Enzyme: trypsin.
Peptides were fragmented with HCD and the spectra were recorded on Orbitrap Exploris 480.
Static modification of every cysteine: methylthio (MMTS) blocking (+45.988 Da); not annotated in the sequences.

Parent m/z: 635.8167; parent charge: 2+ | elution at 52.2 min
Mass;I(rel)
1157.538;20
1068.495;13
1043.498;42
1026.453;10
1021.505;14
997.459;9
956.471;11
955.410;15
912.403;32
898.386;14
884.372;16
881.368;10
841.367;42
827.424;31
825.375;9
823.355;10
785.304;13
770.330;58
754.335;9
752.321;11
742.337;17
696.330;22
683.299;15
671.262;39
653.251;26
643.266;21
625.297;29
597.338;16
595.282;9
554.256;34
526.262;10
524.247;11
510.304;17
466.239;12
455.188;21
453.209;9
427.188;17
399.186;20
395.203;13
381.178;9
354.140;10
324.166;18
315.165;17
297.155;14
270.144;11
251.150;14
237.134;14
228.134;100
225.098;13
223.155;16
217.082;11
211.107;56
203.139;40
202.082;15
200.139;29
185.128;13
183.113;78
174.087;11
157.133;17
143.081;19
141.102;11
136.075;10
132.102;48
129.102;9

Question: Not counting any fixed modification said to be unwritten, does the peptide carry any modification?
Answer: No, none.

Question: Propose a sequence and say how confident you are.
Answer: LNSETESHVAAL, probability 0.99

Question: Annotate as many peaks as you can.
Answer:
132.102 y1
185.128 y2-H2O
200.139 a2
203.139 y2
211.107 b2-NH3
228.134 b2
297.155 b3-H2O
315.165 b3
324.166 int. SHV
354.140 int. ESH
395.203 int. SHVA
453.209 int. ESHV
455.188 int. TESH
510.304 y5
597.338 y6
827.424 y8
881.368 b8-NH3
898.386 b8
956.471 y9
997.459 b9
1043.498 y10
1068.495 b10
1157.538 y11